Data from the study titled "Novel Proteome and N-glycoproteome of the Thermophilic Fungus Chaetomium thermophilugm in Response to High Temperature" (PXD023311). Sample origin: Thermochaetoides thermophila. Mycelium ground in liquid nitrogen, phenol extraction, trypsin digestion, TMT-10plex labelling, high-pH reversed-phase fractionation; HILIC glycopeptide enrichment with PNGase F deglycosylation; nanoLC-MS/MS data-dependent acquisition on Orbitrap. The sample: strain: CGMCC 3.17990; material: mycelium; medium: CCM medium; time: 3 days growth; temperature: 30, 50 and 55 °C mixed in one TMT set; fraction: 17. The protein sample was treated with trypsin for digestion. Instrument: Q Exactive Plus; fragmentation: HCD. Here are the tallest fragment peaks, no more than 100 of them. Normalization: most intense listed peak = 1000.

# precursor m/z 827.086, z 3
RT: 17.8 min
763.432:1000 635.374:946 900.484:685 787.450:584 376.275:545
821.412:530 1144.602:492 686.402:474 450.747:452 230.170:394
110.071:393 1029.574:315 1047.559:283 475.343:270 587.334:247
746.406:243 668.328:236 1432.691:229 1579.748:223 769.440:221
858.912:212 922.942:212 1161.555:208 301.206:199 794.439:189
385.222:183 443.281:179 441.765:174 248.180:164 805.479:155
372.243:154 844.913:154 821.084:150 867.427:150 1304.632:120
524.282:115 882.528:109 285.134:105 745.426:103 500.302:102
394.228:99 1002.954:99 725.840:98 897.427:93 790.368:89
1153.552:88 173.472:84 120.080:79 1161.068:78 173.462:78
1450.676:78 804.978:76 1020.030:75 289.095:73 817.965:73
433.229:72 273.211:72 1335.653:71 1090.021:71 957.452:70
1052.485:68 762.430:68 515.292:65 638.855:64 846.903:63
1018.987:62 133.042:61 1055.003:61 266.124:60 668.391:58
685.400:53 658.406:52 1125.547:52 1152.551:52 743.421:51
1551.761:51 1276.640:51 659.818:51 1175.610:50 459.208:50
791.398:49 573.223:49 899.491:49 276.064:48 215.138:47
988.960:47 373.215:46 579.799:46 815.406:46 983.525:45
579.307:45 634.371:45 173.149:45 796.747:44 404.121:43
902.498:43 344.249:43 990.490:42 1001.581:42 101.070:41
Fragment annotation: y1 +K[+229.1629] 376.275, y2 +V 475.343, y3 +C[+57.0215] 635.374, y4 +Q 763.432, y5 +H 900.484, y5^2 450.747, y6 +F 1047.559, y6^2 524.282, y7 +Q 1175.610, y8 +C[+57.0215] 1335.653, y8^2 668.328, y9 +D 1450.676, y9^2 725.840, y10^2 +E 790.368, y11^2 +L 846.903, y12^2 +T 897.427, y15^2 +GSV 1018.987, y17^2 +AA 1090.021, b1 +[+229.1629]-A 301.206, b2 +A 372.243, b3 +A 443.281, b4 +G 500.302, b5 +S 587.334, b6 +V 686.402, b7 +T 787.450, b9 +LE 1029.574, b10 +D 1144.602, b11 +C[+57.0215] 1304.632, b12 +Q 1432.691, b13 +F 1579.748, b14^2 +H 858.912, b15^2 +Q 922.942, b16^2 +C[+57.0215] 1002.954, b17^2 +V 1052.485, y4-H2O 745.426, y4-NH3 746.406, y7-NH3^2 579.799, y8-NH3^2 659.818, b6-H2O 668.391, b7-H2O 769.440, b8-H2O 882.528, a1 273.211, a2 344.249, a6 658.406, a9 1001.581, a11 1276.640, a13 1551.761, precursor-H2O^3 821.084, precursor-NH3^3 821.412, internal TL 215.138, internal HQ 266.124, internal DC[+57.0215] 276.064, internal FH 285.134, internal C[+57.0215]Q 289.095, internal DC[+57.0215]Q 404.121, internal TLED 459.208, internal C[+57.0215]QFH 573.223, imm(Q) 101.070, imm(H) 110.071, imm(F) 120.080, imm(C(cam)) 133.042, intact tag 230.170
Best hit: [+229.1629]-AAAGSVTLEDC[+57.0215]QFHQC[+57.0215]VK[+229.1629]
Conf.: almost certain
Mods: a TMT 6/10/11-plex tag on the N-terminus, carbamidomethylation on C11, carbamidomethylation on C16 and a TMT 6/10/11-plex tag on K18 | Molecular formula: C100[13C]8H173N27[15N]2O33S2 | Explained intensity: 80% | Cleavages seen: 17 of 17 | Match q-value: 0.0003 | Protein match: AP-1 complex subunit mu-1-like protein (CTHT_0050570, G0SD26) | Residues: 668-685 | Organism: Chaetomium thermophilum | Neutral mass: 2478.236 Da | Residues whose order the peaks leave open: none